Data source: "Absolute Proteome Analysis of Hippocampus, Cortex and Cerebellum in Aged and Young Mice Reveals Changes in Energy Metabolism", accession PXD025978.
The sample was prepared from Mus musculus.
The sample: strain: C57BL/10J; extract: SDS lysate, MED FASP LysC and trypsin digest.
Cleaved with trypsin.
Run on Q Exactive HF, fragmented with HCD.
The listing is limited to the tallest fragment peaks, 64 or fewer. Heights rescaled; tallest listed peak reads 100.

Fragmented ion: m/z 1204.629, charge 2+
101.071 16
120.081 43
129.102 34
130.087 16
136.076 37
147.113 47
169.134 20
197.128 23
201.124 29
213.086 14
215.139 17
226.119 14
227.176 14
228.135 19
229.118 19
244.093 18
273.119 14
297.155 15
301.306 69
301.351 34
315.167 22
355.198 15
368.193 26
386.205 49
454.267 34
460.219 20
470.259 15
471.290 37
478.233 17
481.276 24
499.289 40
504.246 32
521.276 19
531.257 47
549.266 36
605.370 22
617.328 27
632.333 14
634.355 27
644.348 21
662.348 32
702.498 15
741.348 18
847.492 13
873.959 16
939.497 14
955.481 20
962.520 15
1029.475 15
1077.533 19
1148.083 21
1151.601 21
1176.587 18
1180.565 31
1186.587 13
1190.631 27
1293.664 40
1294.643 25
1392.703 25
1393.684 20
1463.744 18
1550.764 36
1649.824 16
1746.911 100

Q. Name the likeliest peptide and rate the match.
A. ALSGGLYPVSAVLCDDEIMLTIK - near certain

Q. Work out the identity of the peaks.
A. y1 at 147.113, y5 at 605.370, y7 at 847.492, y8 at 962.520, y9 at 1077.533, y10 at 1180.565, y11 at 1293.664, y12 at 1392.703, y13 at 1463.744, y14 at 1550.764, y15 at 1649.824, y16 at 1746.911, y16 2+ at 873.959, y17 2+ at 955.481, b5 at 386.205, b6 at 499.289, b7 at 662.348, y1-H2O at 129.102, y1-NH3 at 130.087, b5-H2O at 368.193, b6-H2O at 481.276, b7-H2O at 644.348, a6 at 471.290, a7 at 634.355, int(PV-CO) at 169.134, int(PV) at 197.128, int(LS) at 201.124, int(LT) at 215.139, int(GGL) at 228.135, int(LSGG) at 315.167, int(PVSA) at 355.198, int(PVSAV) at 454.267, Imm-Y at 136.076